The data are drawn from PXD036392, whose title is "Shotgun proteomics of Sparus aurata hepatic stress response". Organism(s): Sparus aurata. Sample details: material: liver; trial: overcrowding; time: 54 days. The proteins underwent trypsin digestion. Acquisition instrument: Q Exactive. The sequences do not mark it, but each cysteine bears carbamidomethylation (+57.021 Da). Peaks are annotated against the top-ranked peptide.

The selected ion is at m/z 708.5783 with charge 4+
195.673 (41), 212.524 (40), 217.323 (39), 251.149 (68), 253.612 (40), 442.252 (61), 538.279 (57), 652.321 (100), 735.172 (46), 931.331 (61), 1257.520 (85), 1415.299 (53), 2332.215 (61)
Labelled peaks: {"b6+": 652.321, "y10+": 1257.520, "b2+": 251.149, "b5+": 538.279}
Proposed sequence: HIMGVNVSEYMSLLMEEDEDAYKK
Certainty: low